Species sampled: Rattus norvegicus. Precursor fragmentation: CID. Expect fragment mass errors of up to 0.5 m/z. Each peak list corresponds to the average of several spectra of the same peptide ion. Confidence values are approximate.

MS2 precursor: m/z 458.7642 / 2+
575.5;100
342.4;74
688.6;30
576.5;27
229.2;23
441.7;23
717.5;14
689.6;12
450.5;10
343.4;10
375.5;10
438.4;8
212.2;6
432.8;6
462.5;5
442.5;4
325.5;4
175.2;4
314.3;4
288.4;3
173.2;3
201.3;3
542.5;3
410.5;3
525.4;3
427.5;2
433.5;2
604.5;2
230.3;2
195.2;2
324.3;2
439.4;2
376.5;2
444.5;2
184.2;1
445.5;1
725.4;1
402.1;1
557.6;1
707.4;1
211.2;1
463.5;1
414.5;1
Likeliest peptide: NNILSSIR (confidence 0.99)
Calculated mass: 915.5138 Da
Explained intensity: 76%
Backbone bonds with an ion: 6 of 7
Order not shown by the fragments: none
Assigned peaks:
575.5;100 y5
342.4;74 b3
688.6;30 y6
576.5;27 y5 M+1
229.2;23 b2
441.7;23 ?
717.5;14 ?
689.6;12 y6 M+1
450.5;10 ?
343.4;10 ?
375.5;10 y3
438.4;8 b4-NH3
212.2;6 b2-NH3
432.8;6 ?
462.5;5 y4
442.5;4 ?
325.5;4 ?
175.2;4 y1
314.3;4 a3
288.4;3 y2
173.2;3 ?
201.3;3 a2
542.5;3 b5
410.5;3 ?
525.4;3 b5-NH3
427.5;2 a4
433.5;2 ?
604.5;2 ?
230.3;2 ?
195.2;2 ?
324.3;2 ?
439.4;2 b4-NH3 M+1
376.5;2 y3 M+1
444.5;2 ?
184.2;1 ?
445.5;1 ?
725.4;1 ?
402.1;1 ?
557.6;1 ?
707.4;1 ?
211.2;1 ?
463.5;1 y4 M+1
414.5;1 ?